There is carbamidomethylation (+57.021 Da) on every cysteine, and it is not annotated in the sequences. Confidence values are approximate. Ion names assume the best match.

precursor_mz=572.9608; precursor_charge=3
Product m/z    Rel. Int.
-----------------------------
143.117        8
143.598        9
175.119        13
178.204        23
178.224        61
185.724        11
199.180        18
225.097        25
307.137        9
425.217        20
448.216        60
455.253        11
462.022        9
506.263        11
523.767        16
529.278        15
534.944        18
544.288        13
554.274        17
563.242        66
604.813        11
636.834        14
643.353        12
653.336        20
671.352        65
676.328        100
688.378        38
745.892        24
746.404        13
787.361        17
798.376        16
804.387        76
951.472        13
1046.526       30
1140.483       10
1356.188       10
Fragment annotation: 175.119 -> y1 +R, 448.216 -> y4 +GSE, 563.242 -> y5 +D, 676.328 -> y6 +L, 804.387 -> y7 +Q, 1046.526 -> y8 +K(gg), 523.767 -> y8^2+, 225.097 -> b2 +HS, 425.217 -> b4 +SL, 671.352 -> b6 +FV, 787.361 -> y7-17, 554.274 -> b5-18, 653.336 -> b6-18, 643.353 -> a6
Candidates:
#1 HSSLFVK(gg)QLDGSER | very strong, 99%
Mods: a diglycine remnant of ubiquitin on K7; Calculated mass: 1715.8591 Da; Error: +0.9 ppm; Explained intensity: 60%; Bonds covered: 8 of 13; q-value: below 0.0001; Source protein: Ubiquitin-protein ligase E3C (UBE3C, Q15386); Residues: 124-137; Protein's organism: Homo sapiens; Measured neutral mass: 1715.861 Da

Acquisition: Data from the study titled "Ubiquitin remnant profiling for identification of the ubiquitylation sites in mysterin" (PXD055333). Organism of origin: Homo sapiens. The sample: strain: HEK293T; material: cells; genotype: mysterin RING finger and ATPase mutant (H4014N/K2426A/K2775A) overexpression; extract: K-ε-GG ubiquitin remnant peptide enrichment. Protease for the digest: trypsin. Spectra were acquired by HCD fragmentation; the instrument was Orbitrap Fusion Lumos.